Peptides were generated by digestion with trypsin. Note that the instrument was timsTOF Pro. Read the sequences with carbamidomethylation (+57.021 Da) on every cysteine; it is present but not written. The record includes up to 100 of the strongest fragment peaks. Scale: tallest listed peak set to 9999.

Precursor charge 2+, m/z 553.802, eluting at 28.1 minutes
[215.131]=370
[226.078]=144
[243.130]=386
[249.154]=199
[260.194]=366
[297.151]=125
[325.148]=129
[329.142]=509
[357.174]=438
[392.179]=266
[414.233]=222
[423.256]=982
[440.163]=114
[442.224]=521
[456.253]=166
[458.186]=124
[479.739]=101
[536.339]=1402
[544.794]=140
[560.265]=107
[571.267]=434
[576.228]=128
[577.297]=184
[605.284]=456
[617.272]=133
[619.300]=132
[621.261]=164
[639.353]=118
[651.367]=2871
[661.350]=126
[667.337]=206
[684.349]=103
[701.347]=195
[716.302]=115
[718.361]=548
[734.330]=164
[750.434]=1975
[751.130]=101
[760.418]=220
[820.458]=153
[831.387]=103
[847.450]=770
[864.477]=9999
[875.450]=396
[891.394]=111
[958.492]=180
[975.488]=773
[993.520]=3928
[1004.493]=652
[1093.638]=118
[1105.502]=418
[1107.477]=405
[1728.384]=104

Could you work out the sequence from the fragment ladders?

Precursor m/z 553.802 at 2+ works out to 1105.589 Da neutral mass.

The y ions, taken from the C-terminus, build up from water plus a proton (19.018):
y2 260.194: +241.176 = maybe K + L/I; order not shown
y3 423.256: +163.062 = Y
y4 536.339: +113.083 = L/I
y5 651.367: +115.028 = D
y6 750.434: +99.067 = V
y7 864.477: +114.043 = N
y8 993.520: +129.043 = E
Gap from the last y ion to MH+: 113.08 = L/I

b-ion series, N-terminus onward, starting at 1.007 (a proton):
b2 243.130: +242.123 = maybe E + L/I, or K + N; order not shown
b3 357.174: +114.044 = N
b5 571.267: +214.093 = maybe D + V; order not shown
b6 684.349: +113.082 = L/I
Step from the final b ion to the whole peptide (MH+ - H2O): 404.24 = an open gap

Partial sequence: LENVDLY{241.176}. L = Leu or Ile.

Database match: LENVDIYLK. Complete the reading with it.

241.176 = LK (calculated 241.179)
The peptide's calculated mass is 1105.602 Da.

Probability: 99%
Assignments: 243.130 [b2], 260.194 [y2], 329.142 [int(NVD)], 357.174 [b3], 392.179 [int(DIY)], 423.256 [y3], 442.224 [int(NVDI)], 458.186 [int(ENVD)], 536.339 [y4], 544.794 [precursor-H2O++], 571.267 [b5], 651.367 [y5], 684.349 [b6], 750.434 [y6], 847.450 [y7-NH3], 864.477 [y7], 993.520 [y8]